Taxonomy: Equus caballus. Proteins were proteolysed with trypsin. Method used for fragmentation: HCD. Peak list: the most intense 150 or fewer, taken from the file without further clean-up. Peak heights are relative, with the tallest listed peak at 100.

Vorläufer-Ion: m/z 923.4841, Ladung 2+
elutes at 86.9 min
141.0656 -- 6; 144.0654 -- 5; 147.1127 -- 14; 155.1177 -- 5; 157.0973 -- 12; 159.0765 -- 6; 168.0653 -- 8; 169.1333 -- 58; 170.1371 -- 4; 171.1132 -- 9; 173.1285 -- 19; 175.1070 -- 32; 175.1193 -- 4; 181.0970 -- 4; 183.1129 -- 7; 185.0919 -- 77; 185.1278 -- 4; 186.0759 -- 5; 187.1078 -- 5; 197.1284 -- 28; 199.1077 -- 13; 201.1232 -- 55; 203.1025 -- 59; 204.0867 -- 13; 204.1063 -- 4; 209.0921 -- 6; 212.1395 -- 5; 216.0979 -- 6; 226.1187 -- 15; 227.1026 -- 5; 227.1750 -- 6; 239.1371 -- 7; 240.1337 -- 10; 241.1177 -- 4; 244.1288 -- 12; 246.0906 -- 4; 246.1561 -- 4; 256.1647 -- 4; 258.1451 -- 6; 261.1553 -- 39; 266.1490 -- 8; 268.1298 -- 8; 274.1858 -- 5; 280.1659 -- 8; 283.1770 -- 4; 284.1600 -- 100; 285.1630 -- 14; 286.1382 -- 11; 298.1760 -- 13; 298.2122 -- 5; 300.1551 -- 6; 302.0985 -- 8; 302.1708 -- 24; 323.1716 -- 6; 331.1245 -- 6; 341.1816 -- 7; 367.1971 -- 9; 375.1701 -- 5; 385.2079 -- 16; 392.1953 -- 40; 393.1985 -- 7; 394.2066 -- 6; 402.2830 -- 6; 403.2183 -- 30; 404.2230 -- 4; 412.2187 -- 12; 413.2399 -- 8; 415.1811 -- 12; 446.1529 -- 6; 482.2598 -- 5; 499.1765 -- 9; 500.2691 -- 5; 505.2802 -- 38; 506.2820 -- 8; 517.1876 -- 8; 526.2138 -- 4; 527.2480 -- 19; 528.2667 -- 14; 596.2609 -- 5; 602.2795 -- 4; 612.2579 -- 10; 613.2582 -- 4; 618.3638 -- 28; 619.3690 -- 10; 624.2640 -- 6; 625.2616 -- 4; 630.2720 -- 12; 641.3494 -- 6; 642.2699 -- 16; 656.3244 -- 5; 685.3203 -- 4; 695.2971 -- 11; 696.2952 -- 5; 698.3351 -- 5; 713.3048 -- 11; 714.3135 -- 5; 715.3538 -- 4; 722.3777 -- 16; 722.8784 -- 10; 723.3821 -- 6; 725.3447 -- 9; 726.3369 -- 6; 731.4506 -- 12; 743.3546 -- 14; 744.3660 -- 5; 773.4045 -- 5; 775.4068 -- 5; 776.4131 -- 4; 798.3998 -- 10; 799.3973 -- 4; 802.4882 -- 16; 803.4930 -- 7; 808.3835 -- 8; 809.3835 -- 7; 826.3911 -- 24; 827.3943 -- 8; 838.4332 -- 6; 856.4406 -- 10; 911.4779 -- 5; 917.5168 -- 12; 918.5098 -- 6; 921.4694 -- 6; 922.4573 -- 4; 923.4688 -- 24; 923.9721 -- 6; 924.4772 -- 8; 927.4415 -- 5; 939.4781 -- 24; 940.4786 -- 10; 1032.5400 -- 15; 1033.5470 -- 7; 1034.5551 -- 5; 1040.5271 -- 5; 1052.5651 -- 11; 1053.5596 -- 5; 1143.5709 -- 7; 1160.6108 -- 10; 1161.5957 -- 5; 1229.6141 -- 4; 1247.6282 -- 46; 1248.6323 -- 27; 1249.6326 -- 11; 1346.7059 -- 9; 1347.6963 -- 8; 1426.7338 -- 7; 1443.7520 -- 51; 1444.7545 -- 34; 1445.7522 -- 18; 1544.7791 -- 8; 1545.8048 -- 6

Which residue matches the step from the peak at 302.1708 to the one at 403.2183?
Peak-to-peak difference 101.0475; matches threonine (T), residue mass 101.0477.

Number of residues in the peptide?
Residue count: 17.

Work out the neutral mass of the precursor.
Subtract 1.00728 from the m/z and multiply the result by 2: 1844.954 Da.

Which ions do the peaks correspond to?
147.1127: y1+, 169.1333: internal-PV-CO, 170.1371: internal-PV-CO isotope, 171.1132: internal-TP-CO, 173.1285: internal-TV-CO, 175.1070: a2+, 181.0970: internal-TP-H2O, 183.1129: internal-TV-H2O, 185.0919: b2-H2O+, 185.1278: internal-AL, 187.1078: internal-VS, 197.1284: internal-PV, 199.1077: internal-TP, 201.1232: internal-TV, 203.1025: b2+, 204.1063: b2+ isotope, 216.0979: internal-SQ, 227.1750: internal-LL, 244.1288: y2-NH3+, 246.0906: internal-MN, 261.1553: y2+, 280.1659: internal-VTP-H2O, 284.1600: b3-H2O+, 285.1630: b3-H2O+ isotope, 298.1760: internal-VTP, 298.2122: internal-ALL, 300.1551: internal-DAL, 302.0985: internal-DDA, 302.1708: b3+, 331.1245: internal-SQD, 375.1701: y3-NH3+, 385.2079: b4-H2O+, 392.1953: y3+, 393.1985: y3+ isotope, 403.2183: b4+, 404.2230: b4+ isotope, 412.2187: internal-PVSQ, 413.2399: internal-DALL, 415.1811: internal-DDAL, 446.1529: internal-SQDD, 482.2598: b5-H2O+, 500.2691: b5+, 505.2802: y4+, 506.2820: y4+ isotope, 527.2480: internal-PVSQD, 618.3638: y5+, 619.3690: y5+ isotope, 642.2699: internal-PVSQDD, 722.3777: y13++, 722.8784: y13++ isotope, 723.3821: y13++ 2nd isotope, 731.4506: y6+, 802.4882: y7+, 803.4930: y7+ isotope, 917.5168: y8+, 1032.5400: y9+, 1033.5470: y9+ isotope, 1034.5551: y9+ 2nd isotope, 1143.5709: y10-NH3+, 1229.6141: y11-H2O+, 1247.6282: y11+, 1248.6323: y11+ isotope, 1249.6326: y11+ 2nd isotope, 1346.7059: y12+, 1426.7338: y13-NH3+, 1443.7520: y13+, 1444.7545: y13+ isotope, 1445.7522: y13+ 2nd isotope

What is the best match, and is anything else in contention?
TTVTPVSQDDALLLMNK
ID confidence: 99%

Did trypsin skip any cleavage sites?
Zero missed sites.

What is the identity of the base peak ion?
The ion at m/z 284.1600 is b3-H2O+, corresponding to the first 3 residues (TTV), charge 1+ after loss of water.